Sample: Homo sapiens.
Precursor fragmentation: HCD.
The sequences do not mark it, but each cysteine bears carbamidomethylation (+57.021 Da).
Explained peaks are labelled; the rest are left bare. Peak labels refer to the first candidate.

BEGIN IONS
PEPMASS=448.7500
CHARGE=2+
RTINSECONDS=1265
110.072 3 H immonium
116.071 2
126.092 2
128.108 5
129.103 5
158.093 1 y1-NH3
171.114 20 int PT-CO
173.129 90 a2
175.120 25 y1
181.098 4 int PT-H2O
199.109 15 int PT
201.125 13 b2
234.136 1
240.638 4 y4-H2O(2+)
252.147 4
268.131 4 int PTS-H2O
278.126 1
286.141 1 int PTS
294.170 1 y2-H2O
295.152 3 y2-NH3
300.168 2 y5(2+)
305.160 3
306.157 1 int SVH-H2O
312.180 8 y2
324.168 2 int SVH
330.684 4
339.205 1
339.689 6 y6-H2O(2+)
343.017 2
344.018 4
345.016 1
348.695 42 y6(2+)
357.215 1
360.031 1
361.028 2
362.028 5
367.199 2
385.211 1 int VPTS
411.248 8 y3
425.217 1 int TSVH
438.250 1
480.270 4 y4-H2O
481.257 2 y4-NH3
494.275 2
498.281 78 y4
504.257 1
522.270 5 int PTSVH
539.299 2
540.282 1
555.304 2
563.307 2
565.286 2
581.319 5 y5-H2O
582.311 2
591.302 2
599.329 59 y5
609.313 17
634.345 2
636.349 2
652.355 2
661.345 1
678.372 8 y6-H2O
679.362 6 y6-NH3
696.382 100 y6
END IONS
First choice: TVPTSVHR - very likely
Chemical formula: C38H65N13O12; Theoretical neutral mass: 895.4876 Da; Precursor mass error: -2.4 ppm; Cleavages seen: 6 of 7; Protein: Phospholipase B1, membrane-associated (PLB1, Q6P1J6); Protein's organism: Homo sapiens; Stretches of unproven order: T1-V2